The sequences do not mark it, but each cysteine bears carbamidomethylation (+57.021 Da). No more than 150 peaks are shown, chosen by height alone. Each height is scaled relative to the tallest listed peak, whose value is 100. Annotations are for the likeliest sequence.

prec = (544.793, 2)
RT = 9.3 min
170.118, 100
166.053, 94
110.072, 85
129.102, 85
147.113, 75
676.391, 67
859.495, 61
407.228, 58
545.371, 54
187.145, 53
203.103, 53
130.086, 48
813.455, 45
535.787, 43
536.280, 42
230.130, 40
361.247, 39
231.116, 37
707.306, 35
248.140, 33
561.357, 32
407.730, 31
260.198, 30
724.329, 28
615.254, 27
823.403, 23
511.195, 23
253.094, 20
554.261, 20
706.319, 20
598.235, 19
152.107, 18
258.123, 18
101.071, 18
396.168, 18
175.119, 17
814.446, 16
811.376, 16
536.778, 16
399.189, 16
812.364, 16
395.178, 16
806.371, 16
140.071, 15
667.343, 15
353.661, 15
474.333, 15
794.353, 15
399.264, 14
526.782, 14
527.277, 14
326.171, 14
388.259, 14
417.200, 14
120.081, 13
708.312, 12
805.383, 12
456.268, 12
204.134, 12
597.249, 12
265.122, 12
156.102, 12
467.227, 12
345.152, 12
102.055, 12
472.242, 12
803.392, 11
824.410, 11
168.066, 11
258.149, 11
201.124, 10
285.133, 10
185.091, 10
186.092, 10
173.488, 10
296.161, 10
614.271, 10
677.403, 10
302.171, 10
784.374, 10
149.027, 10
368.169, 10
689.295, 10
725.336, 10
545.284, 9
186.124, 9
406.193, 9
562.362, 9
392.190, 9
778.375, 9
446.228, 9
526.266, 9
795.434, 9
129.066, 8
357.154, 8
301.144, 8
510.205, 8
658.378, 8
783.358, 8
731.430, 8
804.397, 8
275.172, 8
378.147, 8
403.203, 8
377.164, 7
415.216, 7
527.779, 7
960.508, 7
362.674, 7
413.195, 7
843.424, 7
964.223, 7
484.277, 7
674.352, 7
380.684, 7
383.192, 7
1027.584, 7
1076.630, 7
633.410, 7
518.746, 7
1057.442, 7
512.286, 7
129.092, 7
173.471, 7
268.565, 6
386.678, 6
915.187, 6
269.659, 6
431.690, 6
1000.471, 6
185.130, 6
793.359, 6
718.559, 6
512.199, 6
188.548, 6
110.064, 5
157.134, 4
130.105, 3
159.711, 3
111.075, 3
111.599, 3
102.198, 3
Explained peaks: 101.07 (a1); 110.07 (imm. H); 111.08 (imm. H isotope); 120.08 (imm. F); 129.10 (y1-H2O); 130.09 (y1-NH3); 130.11 (y1-H2O isotope); 147.11 (y1); 248.14 (a2); 258.12 (b2-H2O); 260.20 (y2); 396.17 (b3-NH3); 399.19 (int. DSK(hib)-H2O); 406.19 (b6-H2O 2+); 407.23 (y6 2+); 407.73 (y6 2+ isotope); 413.20 (b3); 417.20 (int. DSK(hib)); 474.33 (y3); 511.20 (b4-NH3); 512.20 (b4-NH3 isotope); 535.79 (parent-H2O 2+); 536.28 (parent-NH3 2+); 536.78 (parent-NH3 2+ isotope); 554.26 (int. HDSK(hib)); 561.36 (y4); 562.36 (y4 isotope); 597.25 (b5-H2O); 615.25 (b5); 658.38 (y5-H2O); 676.39 (y5); 795.43 (y6-H2O); 811.38 (b6-H2O); 812.36 (b6-NH3); 813.46 (y6)
Ranking:
- QFHDSK(hib)IK [0.90]
Calculated mass: 1087.5662 Da
Explained intensity: 39%
Backbone bonds with an ion: 6 of 7
Protein's organism: Mus musculus
Order not fixed by the main ion series: Q1-F2

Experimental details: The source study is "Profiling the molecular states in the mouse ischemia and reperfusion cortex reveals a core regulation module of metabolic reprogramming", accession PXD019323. The biological source of the sample is Mus musculus. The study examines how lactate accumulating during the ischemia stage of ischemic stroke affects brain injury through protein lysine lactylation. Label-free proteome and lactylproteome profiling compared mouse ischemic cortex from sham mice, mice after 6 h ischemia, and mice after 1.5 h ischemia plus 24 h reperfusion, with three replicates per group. The protease used was trypsin. The instrument in this experiment was Q Exactive Plus; ions were fragmented by HCD.